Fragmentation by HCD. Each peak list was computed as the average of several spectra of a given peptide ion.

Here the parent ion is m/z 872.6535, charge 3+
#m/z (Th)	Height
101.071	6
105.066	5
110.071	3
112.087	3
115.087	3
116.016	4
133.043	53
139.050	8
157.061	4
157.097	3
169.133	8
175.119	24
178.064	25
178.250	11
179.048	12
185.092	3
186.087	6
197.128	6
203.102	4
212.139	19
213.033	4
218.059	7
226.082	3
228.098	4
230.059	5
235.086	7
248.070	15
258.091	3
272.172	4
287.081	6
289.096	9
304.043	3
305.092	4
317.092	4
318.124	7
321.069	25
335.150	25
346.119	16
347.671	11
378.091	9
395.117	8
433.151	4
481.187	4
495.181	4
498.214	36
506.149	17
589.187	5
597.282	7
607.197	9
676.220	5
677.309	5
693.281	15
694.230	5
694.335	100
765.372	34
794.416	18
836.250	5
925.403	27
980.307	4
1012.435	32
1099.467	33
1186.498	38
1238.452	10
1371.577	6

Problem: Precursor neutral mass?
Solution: 2614.939 Da [(m/z − 1.00728) × 3].

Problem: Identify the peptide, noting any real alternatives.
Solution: C(+57.02)C(+57.02)GQTSC(+57.02)GSSC(+57.02)GQSSSC(+57.02)APVYC(+57.02)R - confident

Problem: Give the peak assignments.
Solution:
101.071 immonium Q
112.087 immonium R-NH3
133.043 a1
169.133 PV-CO internal
175.119 y1
186.087 GQ internal
197.128 PV internal
218.059 C(+57.02)G internal
230.059 SC(+57.02)-H2O internal
248.070 SC(+57.02) internal
287.081 SC(+57.02)G-H2O internal
305.092 SC(+57.02)G internal
318.124 y2-NH3
321.069 b2
335.150 y2
346.119 C(+57.02)GQ internal
347.671 y5++
378.091 b3
433.151 SC(+57.02)GQ internal
481.187 y3-NH3
498.214 y3
506.149 b4
589.187 b5-H2O
597.282 y4
607.197 b5
676.220 b6-H2O
677.309 y5-NH3
694.230 b6
694.335 y5
765.372 y6
836.250 b7-H2O
925.403 y7
980.307 b9-H2O
1012.435 y8
1099.467 y9
1186.498 y10
1371.577 y12

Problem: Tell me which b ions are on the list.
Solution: b2, b3, b4, b5 and b6.

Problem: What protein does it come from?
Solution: Keratin-associated protein 9-6 (KRTAP9-6, A8MVA2), residues 95 to 117 (not unique: other genes encoding it, 3).